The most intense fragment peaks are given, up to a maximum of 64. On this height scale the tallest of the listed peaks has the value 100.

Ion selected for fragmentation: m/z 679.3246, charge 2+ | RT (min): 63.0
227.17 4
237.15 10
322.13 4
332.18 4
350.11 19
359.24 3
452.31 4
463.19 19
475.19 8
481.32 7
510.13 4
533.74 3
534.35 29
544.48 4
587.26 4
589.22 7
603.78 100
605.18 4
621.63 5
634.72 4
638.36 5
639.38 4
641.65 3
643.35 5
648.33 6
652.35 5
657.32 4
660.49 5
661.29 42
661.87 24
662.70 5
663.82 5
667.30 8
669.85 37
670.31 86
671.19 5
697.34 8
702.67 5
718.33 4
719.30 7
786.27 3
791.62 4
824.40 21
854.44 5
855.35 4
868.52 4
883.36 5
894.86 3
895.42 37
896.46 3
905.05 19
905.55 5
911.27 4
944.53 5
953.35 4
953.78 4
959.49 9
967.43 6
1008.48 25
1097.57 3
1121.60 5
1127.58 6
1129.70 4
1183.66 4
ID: (fo)-AHILAYGEGNER (confidence 80%); else something else (confidence 20%)
Precursor neutral mass: 1356.635 Da
Assigned peaks: b2 = 237.15 | b3-H2O = 332.18 | b3 = 350.11 | b4 = 463.19 | y4 = 475.19 | b5 = 534.35 | y5-NH3 = 587.26 | y6-H2O = 643.35 | y6 = 661.29 | precursor-H2O^2+ = 670.31 | b6 = 697.34 | y7 = 824.40 | b8 = 883.36 | y8 = 895.42 | y8 isotope = 896.46 | y9 = 1008.48 | y10 = 1121.60 | b11 = 1183.66

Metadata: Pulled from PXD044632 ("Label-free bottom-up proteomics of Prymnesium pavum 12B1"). This sample is of Prymnesium parvum origin. Conditions of this sample: strain: 12B1; material: lyophilized cell pellet; extract: tryptic peptides (urea/SDS lysate). The proteins were cleaved with trypsin. Peptides were fragmented with CID and the spectra were recorded on Orbitrap Fusion. The fragment scans are low resolution (about ±0.5 m/z).